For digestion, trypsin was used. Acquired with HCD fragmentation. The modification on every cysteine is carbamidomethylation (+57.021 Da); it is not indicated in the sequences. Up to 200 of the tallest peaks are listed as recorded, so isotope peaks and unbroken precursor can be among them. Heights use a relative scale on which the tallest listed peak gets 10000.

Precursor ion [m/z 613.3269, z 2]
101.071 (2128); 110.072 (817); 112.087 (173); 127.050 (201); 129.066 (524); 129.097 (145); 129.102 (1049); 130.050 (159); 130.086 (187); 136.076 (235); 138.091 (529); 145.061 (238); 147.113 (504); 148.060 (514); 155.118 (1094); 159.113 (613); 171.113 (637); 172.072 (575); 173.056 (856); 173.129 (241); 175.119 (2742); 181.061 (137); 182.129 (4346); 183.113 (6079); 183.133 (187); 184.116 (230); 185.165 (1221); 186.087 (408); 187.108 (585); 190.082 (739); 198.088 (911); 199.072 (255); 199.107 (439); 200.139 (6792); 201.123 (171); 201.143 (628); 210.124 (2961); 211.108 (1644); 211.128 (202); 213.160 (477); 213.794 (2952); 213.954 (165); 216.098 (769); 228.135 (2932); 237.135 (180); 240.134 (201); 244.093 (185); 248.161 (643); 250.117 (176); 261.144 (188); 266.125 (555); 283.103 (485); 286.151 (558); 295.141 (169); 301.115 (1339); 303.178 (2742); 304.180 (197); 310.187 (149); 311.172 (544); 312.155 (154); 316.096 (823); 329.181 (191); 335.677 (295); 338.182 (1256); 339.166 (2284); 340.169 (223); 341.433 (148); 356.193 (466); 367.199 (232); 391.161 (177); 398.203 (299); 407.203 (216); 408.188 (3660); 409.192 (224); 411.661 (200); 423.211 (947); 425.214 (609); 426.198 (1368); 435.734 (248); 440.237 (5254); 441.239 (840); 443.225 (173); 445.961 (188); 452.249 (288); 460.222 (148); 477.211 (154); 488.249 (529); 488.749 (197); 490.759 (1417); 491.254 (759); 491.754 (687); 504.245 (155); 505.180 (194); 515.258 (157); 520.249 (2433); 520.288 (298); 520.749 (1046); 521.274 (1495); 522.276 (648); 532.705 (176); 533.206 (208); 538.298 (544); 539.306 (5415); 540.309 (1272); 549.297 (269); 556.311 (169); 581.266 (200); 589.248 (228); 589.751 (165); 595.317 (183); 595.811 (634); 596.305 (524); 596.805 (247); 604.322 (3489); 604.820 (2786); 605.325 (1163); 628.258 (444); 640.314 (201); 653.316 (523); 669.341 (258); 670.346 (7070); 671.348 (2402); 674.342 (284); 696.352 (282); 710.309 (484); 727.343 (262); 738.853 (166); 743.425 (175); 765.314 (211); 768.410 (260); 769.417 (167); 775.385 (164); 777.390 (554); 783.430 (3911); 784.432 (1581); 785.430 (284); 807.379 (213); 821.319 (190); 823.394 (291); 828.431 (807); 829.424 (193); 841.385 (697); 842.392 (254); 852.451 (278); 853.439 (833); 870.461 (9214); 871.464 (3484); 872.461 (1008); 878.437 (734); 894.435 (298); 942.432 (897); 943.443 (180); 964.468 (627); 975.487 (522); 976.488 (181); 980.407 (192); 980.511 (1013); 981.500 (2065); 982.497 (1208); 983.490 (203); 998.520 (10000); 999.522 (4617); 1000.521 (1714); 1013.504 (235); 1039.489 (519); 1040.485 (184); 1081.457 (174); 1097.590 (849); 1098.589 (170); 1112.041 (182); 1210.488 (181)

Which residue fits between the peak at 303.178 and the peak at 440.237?
The observed gap, 137.059, agrees with the residue mass of histidine (H), 137.059.

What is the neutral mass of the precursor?
1224.639 Da, calculated as (m/z − 1.00728) × 2.

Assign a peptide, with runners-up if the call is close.
QVQSLMVHQR
P(correct): 0.99
Alternatives: nothing close

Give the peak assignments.
175.12 y1, 303.18 y2, 440.24 y3, 539.31 y4, 670.35 y5, 335.68 y5 2+, 783.43 y6, 870.46 y7, 435.73 y7 2+, 998.52 y8, 1097.59 y9, 549.30 y9 2+, 228.14 b2, 356.19 b3, 443.23 b4, 556.31 b5, 286.15 y2-NH3, 423.21 y3-NH3, 653.32 y5-NH3, 852.45 y7-H2O, 853.44 y7-NH3, 980.51 y8-H2O, 981.50 y8-NH3, 490.76 y8-H2O 2+, 210.12 b2-H2O, 211.11 b2-NH3, 338.18 b3-H2O, 339.17 b3-NH3, 425.21 b4-H2O, 426.20 b4-NH3, 538.30 b5-H2O, 669.34 b6-H2O, 768.41 b7-H2O, 101.07 a1, 200.14 a2, 604.32 p-H2O 2+, 173.13 SL-CO internal, 183.11 SL-H2O internal, 198.09 QS-H2O internal, 201.12 SL internal, 216.10 QS internal, 237.14 VH internal, 266.13 HQ internal, 311.17 QSL-H2O internal, 329.18 QSL internal, 460.22 QSLM internal, 110.07 imm. H, 112.09 imm. R-NH3, 184.12 SL-H2O internal isotope, 201.14 a2 isotope, 211.13 b2-H2O isotope, 304.18 y2 isotope, 340.17 b3-NH3 isotope, 441.24 y3 isotope, 540.31 y4 isotope, 604.82 p-H2O 2+ isotope, 605.33 p-H2O 2+ 2nd isotope, 671.35 y5 isotope, 769.42 b7-H2O isotope, 784.43 y6 isotope, 785.43 y6 2nd isotope, 871.46 y7 isotope, 872.46 y7 2nd isotope, 982.50 y8-NH3 isotope, 999.52 y8 isotope, 1000.52 y8 2nd isotope, 1098.59 y9 isotope
Likely also present: DGQVINETSQHHDDLE (3+), giving 148.06 y1, 173.06 b2, 261.14 y2, 301.12 b3, 628.26 y5, 765.31 y6, 980.41 y8, 1081.46 y9